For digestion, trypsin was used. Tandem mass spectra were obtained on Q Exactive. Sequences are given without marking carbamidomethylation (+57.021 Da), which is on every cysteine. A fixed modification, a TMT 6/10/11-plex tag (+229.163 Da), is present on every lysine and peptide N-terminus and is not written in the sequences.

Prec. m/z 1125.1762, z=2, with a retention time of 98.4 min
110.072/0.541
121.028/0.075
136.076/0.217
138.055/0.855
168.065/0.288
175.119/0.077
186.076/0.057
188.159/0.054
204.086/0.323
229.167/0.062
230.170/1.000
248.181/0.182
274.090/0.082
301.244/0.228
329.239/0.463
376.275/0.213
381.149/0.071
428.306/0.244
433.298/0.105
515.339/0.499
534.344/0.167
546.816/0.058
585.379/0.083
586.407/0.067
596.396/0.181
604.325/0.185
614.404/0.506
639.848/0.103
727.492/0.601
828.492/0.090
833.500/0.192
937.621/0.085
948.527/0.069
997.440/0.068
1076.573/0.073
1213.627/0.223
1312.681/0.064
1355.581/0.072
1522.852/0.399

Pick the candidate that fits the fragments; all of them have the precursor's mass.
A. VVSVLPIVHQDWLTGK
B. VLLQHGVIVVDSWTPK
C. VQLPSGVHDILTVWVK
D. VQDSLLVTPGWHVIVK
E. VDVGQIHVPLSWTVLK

A = VVSVLPIVHQDWLTGK. b and y ion matches: 13 for A, 2 for B, 2 for C, 2 for D and 2 for E.

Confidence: 0.99
Ion assignments: 230.170 tag ion | 727.492 b5 | 110.072 imm. H | 614.404 b4 | 515.339 b3 | 329.239 b1 | 1522.852 y11 | 428.306 b2 | 301.244 a1 | 376.275 y1 | 833.500 y5 | 596.396 b4-H2O | 534.344 y3 | 433.298 y2 | 937.621 b7 | 1076.573 y7 | 381.149 int. HQD | 948.527 y6 | 586.407 a4